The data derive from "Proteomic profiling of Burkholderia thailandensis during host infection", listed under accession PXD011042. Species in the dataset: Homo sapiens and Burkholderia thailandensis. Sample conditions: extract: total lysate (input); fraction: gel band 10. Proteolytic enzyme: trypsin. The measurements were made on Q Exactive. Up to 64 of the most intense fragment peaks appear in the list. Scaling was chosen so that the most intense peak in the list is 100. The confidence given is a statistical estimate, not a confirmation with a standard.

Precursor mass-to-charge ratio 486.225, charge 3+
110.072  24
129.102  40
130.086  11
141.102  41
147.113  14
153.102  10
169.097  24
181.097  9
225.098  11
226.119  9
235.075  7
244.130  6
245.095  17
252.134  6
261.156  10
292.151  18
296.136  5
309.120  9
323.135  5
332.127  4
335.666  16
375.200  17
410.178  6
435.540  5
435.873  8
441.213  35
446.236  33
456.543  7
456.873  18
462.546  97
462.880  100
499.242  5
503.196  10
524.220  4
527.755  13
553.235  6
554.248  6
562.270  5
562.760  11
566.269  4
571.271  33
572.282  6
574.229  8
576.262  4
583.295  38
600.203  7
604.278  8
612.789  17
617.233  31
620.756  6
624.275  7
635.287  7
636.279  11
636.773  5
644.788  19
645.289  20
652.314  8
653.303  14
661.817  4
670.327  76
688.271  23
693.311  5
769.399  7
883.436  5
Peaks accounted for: 462.880 y13+++ 13C, 462.546 y13+++, 670.327 y6, 141.102 a2, 129.102 y1-H2O, 583.295 y5, 571.271 y11++, 446.236 y4, 617.233 int(PM[Oxidation]SGNN), 110.072 immonium H, 169.097 b2, 688.271 b7, 645.289 y12++ 13C, 644.788 y12++, 292.151 y5++, 245.095 int(PM[Oxidation]), 612.789 y12-CH4SO++, 375.200 y3, 335.666 y6++, 147.113 y1, 653.303 y6-NH3, 527.755 y10++, 636.279 y12-NH3++, 562.760 y11-NH3++, 130.086 y1-NH3, 225.098 int(SH), 261.156 y2, 652.314 y6-H2O, 574.229 b6, 624.275 b7-CH4SO, 235.075 int(M[Oxidation]S), 769.399 y7, 252.134 b3-CH4SO, 244.130 y2-NH3, 410.178 int(SHAN), 296.136 int(SHA), 883.436 y8, 562.270 y11-H2O++, 499.242 y9++, 693.311 y13++, 332.127 int(PM[Oxidation]S), 566.269 y5-NH3
Proposed peptides:
- APM[Oxidation]SGNNVSHANNK (99%)
Theoretical neutral mass: 1455.6525 Da
Matched intensity: 82%
Bonds covered: 13 of 13
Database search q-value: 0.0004
Observed mass: 1455.653 Da